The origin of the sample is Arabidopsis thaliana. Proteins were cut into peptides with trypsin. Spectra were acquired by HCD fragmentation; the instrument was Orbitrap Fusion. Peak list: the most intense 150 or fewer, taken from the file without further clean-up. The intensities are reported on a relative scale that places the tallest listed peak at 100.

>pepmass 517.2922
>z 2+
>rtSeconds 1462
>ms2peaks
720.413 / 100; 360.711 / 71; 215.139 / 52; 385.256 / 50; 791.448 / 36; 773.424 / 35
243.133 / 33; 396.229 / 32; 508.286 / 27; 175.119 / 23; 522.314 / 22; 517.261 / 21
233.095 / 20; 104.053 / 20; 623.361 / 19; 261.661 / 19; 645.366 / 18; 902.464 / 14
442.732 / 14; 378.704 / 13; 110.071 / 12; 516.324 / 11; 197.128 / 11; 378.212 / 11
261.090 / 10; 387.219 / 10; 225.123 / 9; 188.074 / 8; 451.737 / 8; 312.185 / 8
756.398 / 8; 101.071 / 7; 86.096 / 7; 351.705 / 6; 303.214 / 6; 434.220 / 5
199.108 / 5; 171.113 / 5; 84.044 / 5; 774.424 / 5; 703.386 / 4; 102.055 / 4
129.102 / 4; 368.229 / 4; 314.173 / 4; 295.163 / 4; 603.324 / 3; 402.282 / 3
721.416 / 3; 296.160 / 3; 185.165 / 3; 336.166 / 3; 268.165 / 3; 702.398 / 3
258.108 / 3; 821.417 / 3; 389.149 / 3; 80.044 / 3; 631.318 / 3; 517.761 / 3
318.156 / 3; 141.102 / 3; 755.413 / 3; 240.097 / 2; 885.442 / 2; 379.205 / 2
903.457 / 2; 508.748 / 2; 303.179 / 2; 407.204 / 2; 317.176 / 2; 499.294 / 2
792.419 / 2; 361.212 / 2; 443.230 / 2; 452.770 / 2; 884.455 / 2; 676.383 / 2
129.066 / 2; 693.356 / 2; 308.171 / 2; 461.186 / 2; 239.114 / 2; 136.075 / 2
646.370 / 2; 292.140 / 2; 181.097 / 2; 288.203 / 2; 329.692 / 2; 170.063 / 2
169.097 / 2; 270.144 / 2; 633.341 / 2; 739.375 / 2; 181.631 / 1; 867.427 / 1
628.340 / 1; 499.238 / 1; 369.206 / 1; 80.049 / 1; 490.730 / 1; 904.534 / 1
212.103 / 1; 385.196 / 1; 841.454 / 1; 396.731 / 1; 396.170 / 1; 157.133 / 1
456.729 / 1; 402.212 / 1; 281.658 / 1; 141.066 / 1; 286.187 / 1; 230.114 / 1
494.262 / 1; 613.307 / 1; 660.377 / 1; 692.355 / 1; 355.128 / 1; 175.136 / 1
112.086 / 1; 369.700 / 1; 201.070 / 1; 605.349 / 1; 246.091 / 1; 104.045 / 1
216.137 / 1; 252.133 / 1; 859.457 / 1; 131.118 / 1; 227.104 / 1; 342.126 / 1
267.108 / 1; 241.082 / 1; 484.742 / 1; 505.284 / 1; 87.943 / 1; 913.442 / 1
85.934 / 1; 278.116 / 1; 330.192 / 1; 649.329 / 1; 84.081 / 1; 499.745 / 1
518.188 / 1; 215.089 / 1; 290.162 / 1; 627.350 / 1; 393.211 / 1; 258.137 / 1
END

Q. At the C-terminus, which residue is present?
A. R, that is, arginine.

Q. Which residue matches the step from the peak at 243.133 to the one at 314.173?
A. Measured gap 71.040 versus residue mass 71.037: a match to alanine (A).

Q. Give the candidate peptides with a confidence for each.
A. ELAPTHPIR (firm)

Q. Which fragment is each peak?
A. {"720.413": "y6", "360.711": "y6^2", "215.139": "a2", "385.256": "y3", "791.448": "y7", "243.133": "b2", "396.229": "y7^2", "508.286": "precursor-H2O^2", "175.119": "y1", "522.314": "y4", "623.361": "y5", "261.661": "y4^2", "110.071": "imm. H", "225.123": "b2-H2O", "312.185": "y5^2", "86.096": "imm. L/I", "351.705": "y6-H2O^2", "199.108": "internal PT", "171.113": "internal PT-CO", "84.044": "imm. E-H2O", "703.386": "y6-NH3", "102.055": "a1", "368.229": "y3-NH3", "314.173": "b3", "721.416": "y6+i", "296.160": "b3-H2O", "336.166": "internal PTH", "702.398": "y6-H2O", "631.318": "b6-H2O", "318.156": "internal PTH-H2O", "141.102": "internal AP-CO", "303.179": "y5-H2O^2", "407.204": "internal APTH", "361.212": "y6^2+i", "452.770": "y8^2", "239.114": "internal TH", "181.097": "internal PT-H2O", "288.203": "y2", "169.097": "internal AP", "270.144": "internal APT", "904.534": "y8", "841.454": "b8-H2O", "396.731": "y7^2+i", "494.262": "b5-H2O", "112.086": "imm. R-NH3", "605.349": "y5-H2O", "252.133": "internal APT-H2O", "505.284": "y4-NH3", "649.329": "b6", "393.211": "b4-H2O"}

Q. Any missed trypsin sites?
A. It has none.

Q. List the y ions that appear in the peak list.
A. y1, y2, y3, y4, y5, y6, y7 and y8.